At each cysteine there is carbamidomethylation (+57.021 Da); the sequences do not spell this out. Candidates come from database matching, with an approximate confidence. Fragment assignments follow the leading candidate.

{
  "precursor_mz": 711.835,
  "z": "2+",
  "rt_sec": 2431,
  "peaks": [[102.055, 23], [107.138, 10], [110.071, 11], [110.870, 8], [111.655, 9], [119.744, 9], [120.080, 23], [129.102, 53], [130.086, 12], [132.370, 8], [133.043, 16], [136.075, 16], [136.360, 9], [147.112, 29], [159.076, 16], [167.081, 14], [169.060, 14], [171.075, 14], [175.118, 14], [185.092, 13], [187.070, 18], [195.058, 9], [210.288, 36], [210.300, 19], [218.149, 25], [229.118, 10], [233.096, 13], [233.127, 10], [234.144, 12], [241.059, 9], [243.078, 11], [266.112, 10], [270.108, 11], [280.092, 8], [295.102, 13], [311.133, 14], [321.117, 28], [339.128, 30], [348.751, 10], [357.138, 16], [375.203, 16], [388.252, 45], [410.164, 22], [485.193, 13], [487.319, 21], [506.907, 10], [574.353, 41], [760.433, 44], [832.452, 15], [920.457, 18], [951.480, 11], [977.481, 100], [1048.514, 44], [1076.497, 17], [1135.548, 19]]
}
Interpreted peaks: 147.11 (y1), 218.15 (y2), 388.25 (y4), 487.32 (y5), 574.35 (y6), 760.43 (y7), 920.46 (y8), 977.48 (y9), 1048.51 (y10), 1135.55 (y11), 187.07 (b2), 129.10 (y1-H2O), 130.09 (y1-NH3), 169.06 (b2-H2O), 270.11 (b3-H2O), 357.14 (b4-H2O), 485.19 (b6-H2O), 102.06 (a1), 159.08 (a2), 133.04 (imm C(cam))
Top hit: EGTSAGCWSVGLAK
How sure: firm
Modifications: only the fixed ones
Molecular formula: C60H95N17O21S
Calculated mass: 1421.6609 Da
Cleavages seen: 11 of 13
From protein: Uncharacterized protein LOC116289900 (LOC116289900, A0A6P8HAR1)
Residues: 258-271
Precursor neutral mass: 1421.655 Da

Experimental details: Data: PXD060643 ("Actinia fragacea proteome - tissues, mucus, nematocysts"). The biological source of the sample is Actinia fragacea. Protease: trypsin. The spectra were recorded on Q Exactive HF.